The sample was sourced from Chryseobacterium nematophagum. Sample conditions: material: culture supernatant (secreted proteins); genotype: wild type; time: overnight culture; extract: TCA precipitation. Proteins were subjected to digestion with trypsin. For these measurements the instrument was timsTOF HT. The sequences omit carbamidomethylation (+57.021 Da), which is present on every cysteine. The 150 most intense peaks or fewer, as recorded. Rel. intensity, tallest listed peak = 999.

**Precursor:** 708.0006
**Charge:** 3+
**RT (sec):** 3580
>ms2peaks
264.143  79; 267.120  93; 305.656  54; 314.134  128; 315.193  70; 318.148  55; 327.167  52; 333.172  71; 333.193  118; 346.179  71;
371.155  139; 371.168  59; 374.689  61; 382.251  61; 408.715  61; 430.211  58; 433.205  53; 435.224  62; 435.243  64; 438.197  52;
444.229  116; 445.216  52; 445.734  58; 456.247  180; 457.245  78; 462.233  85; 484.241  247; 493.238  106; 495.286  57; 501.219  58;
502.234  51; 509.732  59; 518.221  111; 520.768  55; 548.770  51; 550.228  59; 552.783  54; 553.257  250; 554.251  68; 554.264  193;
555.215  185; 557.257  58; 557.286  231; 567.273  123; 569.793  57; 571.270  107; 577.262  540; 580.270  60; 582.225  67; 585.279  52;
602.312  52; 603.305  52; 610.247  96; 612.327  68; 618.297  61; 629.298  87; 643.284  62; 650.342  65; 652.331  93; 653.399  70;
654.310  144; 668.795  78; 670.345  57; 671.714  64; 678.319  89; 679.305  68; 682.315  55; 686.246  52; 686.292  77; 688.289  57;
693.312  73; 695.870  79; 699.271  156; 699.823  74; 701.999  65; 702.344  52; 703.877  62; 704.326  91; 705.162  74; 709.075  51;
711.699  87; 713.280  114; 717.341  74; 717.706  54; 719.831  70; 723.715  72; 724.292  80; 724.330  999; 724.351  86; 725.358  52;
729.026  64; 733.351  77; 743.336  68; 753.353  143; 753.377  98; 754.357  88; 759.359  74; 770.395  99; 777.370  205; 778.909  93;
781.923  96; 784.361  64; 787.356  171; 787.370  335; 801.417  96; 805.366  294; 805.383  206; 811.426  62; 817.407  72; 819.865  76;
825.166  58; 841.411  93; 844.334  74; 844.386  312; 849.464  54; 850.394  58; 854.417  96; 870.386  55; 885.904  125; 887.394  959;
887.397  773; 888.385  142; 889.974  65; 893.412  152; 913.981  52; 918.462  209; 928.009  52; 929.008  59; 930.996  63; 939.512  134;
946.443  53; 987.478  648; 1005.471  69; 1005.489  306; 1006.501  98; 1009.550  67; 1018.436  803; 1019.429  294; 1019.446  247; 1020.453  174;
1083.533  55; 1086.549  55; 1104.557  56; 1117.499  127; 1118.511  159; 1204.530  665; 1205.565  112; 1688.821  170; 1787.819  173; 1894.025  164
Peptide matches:
1. FSVTPDTGISVMYFDEWK | 99%
Mods: none; Molecular formula: C99H140N20O30S; Precursor mass error: +1.6 ppm; From protein: T9SS C-terminal target domain-containing protein (D1632_16740, A0A3M7L8S5); Protein positions: 124-141; Measured neutral mass: 2120.980 Da; Order not shown by the fragments: F1-T4, P5-G8, W17-K18
Peak identities: 724.330 y_5, 887.394 y_6, 1018.436 y_7, 1204.530 y_9, 987.478 b_10-H2O, 577.262 y_4, 844.386 y_14 2+, 1005.489 b_10, 805.366 b_8, 484.241 int. PDTGI, 1019.446 y_7 M+1, 918.462 b_9, 1020.453 y_7 M+2, 787.356 b_8-H2O, 1118.511 y_8 M+1, 371.155 int. PDTG, 314.134 int. TPD, 1117.499 y_8, 885.904 y_15-H2O 2+, 333.193 y_2, 444.229 y_3-H2O, 571.270 int. PDTGIS, 1006.501 b_10 M+1, 629.298 b_6-H2O, 462.233 y_3, 679.305 y_11-NH3 2+, 701.999 parent-H2O 3+, 435.224 b_4, 1104.557 b_11, 1086.549 b_11-H2O, 318.148 int. SVM